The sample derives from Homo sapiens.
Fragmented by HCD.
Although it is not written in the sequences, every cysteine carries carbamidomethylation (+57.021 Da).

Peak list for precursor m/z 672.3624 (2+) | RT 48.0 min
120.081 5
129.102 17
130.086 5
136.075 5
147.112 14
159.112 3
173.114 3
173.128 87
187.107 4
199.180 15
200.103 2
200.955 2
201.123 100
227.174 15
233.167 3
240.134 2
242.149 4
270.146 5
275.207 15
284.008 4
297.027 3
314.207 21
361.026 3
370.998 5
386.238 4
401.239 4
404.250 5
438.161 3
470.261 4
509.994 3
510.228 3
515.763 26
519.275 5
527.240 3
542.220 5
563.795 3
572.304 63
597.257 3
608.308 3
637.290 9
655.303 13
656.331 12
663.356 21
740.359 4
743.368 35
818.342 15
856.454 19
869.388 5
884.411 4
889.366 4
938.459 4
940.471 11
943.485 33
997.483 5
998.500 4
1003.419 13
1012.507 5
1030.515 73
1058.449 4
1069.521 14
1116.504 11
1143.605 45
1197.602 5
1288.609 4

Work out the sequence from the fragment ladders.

The precursor is at m/z 672.3624, its charge is 2+, and its neutral mass is 1342.710 Da.

y series, read from the C-terminus, starting from water plus a proton (19.018):
y1 147.112: +128.094 = K
y2 275.207: +128.095 = K
y3 404.250: +129.043 = E
y4 519.275: +115.025 = D
y5 656.331: +137.056 = H
y6 743.368: +87.037 = S
y7 856.454: +113.086 = L/I
y8 943.485: +87.031 = S
y9 1030.515: +87.030 = S
y10 1143.605: +113.090 = L/I
Remaining mass between the last y ion and MH+: 200.11 = a gap (could be L/I + S, or T + V, in either order)

In the b series, reading runs from the N-terminus and begins at a proton (1.007):
b2 201.123: +200.116 = a gap (could be L/I + S, or T + V, in either order)
b3 314.207: +113.084 = L/I
b4 401.239: +87.032 = S
b(n) 940.471: +539.232 = a gap, left open
b(n) 1069.521: +129.050 = E
b(n) 1197.602: +128.081 = K
Difference between MH+ less water and the last b ion: 128.10 = K

Sequence with mass gaps: [200.116]LSSLSHDEKK. Mass does not tell L from I, so L stands for either.

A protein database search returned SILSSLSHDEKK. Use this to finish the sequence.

200.116: SI, 200.116 by calculation
The peptide's calculated mass is 1342.709 Da.

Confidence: 99%
What each peak is:
129.102 → y1-H2O
130.086 → y1-NH3
147.112 → y1
173.128 → a2
199.180 → internal IL-CO
201.123 → b2
227.174 → internal IL
275.207 → y2
314.207 → b3
386.238 → y3-H2O
401.239 → b4
404.250 → y3
470.261 → b5-H2O
510.228 → internal HDEK
515.763 → y9++
519.275 → y4
563.795 → y10-NH3++
572.304 → y10++
656.331 → y5
663.356 → precursor-H2O++
743.368 → y6
856.454 → y7
940.471 → b9
943.485 → y8
1012.507 → y9-H2O
1030.515 → y9
1069.521 → b10
1143.605 → y10
1197.602 → b11